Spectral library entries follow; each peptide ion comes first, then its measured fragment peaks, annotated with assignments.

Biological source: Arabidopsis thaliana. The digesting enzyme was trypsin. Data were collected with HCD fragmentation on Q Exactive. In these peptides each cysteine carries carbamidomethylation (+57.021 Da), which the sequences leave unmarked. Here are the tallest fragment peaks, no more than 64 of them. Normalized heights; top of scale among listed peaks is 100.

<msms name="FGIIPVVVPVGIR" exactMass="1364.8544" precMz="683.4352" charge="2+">
<m_z>120.081 129.102 130.065 133.061 136.075 159.091 169.133 170.059 171.148 175.119 178.053 183.149 186.087 188.070 193.097 197.127 199.144 199.180 201.124 205.097 211.144 212.307 215.138 221.092 227.174 229.118 231.097 243.133 246.144 273.159 290.186 296.196 310.213 315.132 318.180 355.072 359.030 371.191 385.220 395.265 403.266 428.214 468.306 495.293 512.257 541.348 595.353 624.334 640.419 694.422 737.420 739.480 742.325 810.414 813.365 838.545 926.447 935.601 966.445 1008.552 1027.489 1048.680 1138.530 1156.519</m_z>
<rel>15 5 4 17 13 39 7 3 4 7 3 4 3 4 16 8 3 3 4 16 4 3 4 3 3 7 11 4 10 7 3 8 4 5 40 2 2 3 3 6 7 2 8 3 3 12 2 9 8 5 7 13 17 3 4 5 3 100 3 7 4 3 3 6</rel>
<ann>"imm. F" "" "" "" "" "" "int(PV-CO)" "" "int(VV-CO)" "y1" "" "int(IP-CO)" "" "" "" "int(PV)" "int(VV)" "int(II-CO)" "" "b2" "int(IP)" "" "" "" "int(II)" "" "" "" "" "" "a3" "int(PVV)" "int(IPV)" "" "b3" "" "" "" "" "int(PVVV)" "" "" "y9++" "" "" "y5" "" "" "y6" "" "" "y7" "" "" "" "y8" "" "y9" "" "" "" "y10" "" ""</ann>
</msms>
Conf.: 99%

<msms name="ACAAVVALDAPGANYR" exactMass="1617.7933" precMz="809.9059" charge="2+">
<m_z>120.081 129.102 136.075 147.112 171.112 175.119 185.165 204.079 212.103 212.334 215.048 232.075 239.175 240.098 242.149 270.180 284.196 303.112 311.170 313.185 331.144 338.181 341.218 346.154 355.270 374.147 374.193 382.207 383.263 402.181 412.255 428.197 445.227 452.224 473.216 481.271 497.283 501.246 527.263 544.255 572.289 586.304 643.321 657.335 660.311 677.336 748.372 765.487 863.398 865.396 976.483 978.475 1008.480 1047.520 1072.478 1146.589 1171.553 1172.534 1235.541 1245.650 1246.683 1316.691 1387.717 1388.698</m_z>
<rel>7 8 11 4 16 18 4 7 19 4 5 23 5 5 9 4 25 61 7 11 4 5 8 9 7 57 4 6 6 18 6 12 16 5 46 5 34 6 7 12 14 4 13 4 5 63 100 8 59 4 45 5 9 97 10 91 12 4 16 22 12 12 8 6</rel>
<ann>"" "" "imm. Y" "" "int(AV)" "y1" "" "a2" "" "" "" "b2" "" "" "int(AAV)" "int(AVV)" "int(VAL)" "b3" "" "" "" "y2" "int(AAVV)" "a4" "" "b4" "" "" "int(VVAL)" "int(CAAV)" "" "" "" "y3" "b5" "" "" "" "" "" "b6" "" "b7" "" "y6-NH3" "y6" "y7" "" "y8" "" "y9" "" "" "y10" "" "y11" "" "" "" "y12" "" "y13" "" ""</ann>
</msms>
Conf.: 99%